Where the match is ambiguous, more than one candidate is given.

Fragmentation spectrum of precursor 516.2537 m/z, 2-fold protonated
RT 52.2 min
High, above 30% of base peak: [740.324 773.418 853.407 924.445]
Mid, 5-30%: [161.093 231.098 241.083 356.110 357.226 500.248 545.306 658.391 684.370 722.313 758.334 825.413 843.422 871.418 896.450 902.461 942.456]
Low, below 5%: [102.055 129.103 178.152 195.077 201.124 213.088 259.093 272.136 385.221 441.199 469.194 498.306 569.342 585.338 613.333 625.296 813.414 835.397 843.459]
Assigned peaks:
- y2, 161.093
- y5, 545.306
- y6, 658.391
- y7, 773.418
- y8, 902.461
- b2, 259.093
- b6, 758.334
- b7, 871.418
- b8, 942.456
- b2-18, 241.083
- b3-18, 356.110
- b4-18, 469.194
- b5-18, 625.296
- b6-18, 740.324
- b7-18, 853.407
- b8-18, 924.445
- a1, 102.055
- a2, 231.098
- a7, 843.422
- RD internal, 272.136
- DIR internal, 385.221
- IRDL internal, 498.306
- DIRD internal, 500.248
Best candidate: EEDIRDLAA
Conf.: 0.99
Also possible: nothing close
Elemental formula: C42H70N12O18
Monoisotopic mass: 1030.4931 Da
Explained intensity: 85%
Cleavages seen: 7 of 8
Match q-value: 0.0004
Protein: Deoxynucleotidyltransferase terminal-interacting protein 1 (DNTTIP1, Q9H147)
Order not shown by the fragments: R5-D6

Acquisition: Species of origin: Homo sapiens. Sample details: strain: HCT116; material: colon cancer cells. The peptides were not produced by a protease digestion step. Acquired on Orbitrap Fusion Lumos.